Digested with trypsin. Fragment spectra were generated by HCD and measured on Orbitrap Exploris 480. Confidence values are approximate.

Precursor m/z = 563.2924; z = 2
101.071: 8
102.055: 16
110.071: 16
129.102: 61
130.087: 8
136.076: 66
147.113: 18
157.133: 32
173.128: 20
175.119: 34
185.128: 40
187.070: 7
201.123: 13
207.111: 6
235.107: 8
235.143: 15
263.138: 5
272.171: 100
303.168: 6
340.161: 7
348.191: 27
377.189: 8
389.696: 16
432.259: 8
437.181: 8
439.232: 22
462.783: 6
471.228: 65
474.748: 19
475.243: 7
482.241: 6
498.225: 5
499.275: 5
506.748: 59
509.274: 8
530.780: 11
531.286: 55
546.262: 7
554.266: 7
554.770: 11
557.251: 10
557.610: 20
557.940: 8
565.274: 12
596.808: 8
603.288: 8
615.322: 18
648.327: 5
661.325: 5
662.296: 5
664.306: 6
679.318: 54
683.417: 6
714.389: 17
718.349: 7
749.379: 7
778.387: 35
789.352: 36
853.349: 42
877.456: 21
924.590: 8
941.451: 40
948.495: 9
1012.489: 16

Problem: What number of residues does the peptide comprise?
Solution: 9 residues.

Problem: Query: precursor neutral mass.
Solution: 1124.570 Da, which is the difference m/z − 1.00728 multiplied by 2.

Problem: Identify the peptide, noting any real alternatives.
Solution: {"IAYVNKM[Oxidation]DR": 0.99}

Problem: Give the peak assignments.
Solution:
175.119 → y1 +R
437.181 → y3 +M[Oxidation]D
565.274 → y4 +K
679.318 → y5 +N
340.161 → y5²⁺
778.387 → y6 +V
389.696 → y6²⁺
941.451 → y7 +Y
471.228 → y7²⁺
1012.489 → y8 +A
506.748 → y8²⁺
185.128 → b2 +IA
348.191 → b3 +Y
615.322 → y5-CH4SO
662.296 → y5-NH3
714.389 → y6-CH4SO
877.456 → y7-CH4SO
439.232 → y7-CH4SO²⁺
948.495 → y8-CH4SO
474.748 → y8-CH4SO²⁺
157.133 → a2
531.286 → precursor-CH4SO²⁺
554.770 → precursor-NH3²⁺
207.111 → internal AY-CO
235.107 → internal AY
235.143 → internal YV-CO
263.138 → internal YV
136.076 → immonium Y

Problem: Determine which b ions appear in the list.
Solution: b2 and b3.

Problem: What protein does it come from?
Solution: Elongation factor G (fusA, Q8A474, Bacteroides thetaiotaomicron), residues 134 to 142; the same sequence is also encoded elsewhere (other genes: 3).